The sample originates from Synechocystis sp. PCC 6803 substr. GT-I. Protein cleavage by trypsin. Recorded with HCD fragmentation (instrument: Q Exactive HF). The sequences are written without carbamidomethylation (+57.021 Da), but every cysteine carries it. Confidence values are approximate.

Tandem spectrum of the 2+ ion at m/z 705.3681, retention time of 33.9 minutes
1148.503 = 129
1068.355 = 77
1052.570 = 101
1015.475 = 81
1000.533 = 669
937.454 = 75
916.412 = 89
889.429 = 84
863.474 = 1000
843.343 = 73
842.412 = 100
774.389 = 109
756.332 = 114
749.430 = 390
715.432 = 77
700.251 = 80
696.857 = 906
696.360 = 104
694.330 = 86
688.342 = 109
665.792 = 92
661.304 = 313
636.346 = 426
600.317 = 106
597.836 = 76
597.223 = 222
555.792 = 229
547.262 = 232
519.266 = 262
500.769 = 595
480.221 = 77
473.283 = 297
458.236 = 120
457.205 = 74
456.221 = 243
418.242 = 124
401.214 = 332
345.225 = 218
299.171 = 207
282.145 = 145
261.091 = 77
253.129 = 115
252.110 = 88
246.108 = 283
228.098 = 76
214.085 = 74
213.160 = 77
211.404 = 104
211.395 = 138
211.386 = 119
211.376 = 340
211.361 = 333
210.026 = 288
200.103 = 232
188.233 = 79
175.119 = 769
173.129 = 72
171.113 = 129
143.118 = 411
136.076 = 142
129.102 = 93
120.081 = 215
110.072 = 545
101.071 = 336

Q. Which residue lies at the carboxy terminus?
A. Residue: arginine (R).

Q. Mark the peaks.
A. Q immonium 101.071; H immonium 110.072; Y immonium 136.076; internal VA-CO 143.118; internal VA 171.113; y1+ 175.119; internal AQ 200.103; internal HN 252.110; b3+ 282.145; internal VAQ 299.171; y3+ 345.225; y4+ 473.283; y8++ 500.769; a5+ 519.266; b5+ 547.262; y10++ 600.317; y5+ 636.346; b6+ 661.304; precursor-H2O++ 696.360; precursor-NH3++ 696.857; y6+ 749.430; b7+ 774.389; y7+ 863.474; b8+ 937.454; y8+ 1000.533

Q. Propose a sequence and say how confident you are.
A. [-17.0265]-QVAQHNLYQAVR
Confidence in the match: near certain

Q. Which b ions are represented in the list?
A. b3, b5, b6, b7 and b8.

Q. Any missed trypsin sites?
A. The peptide contains none.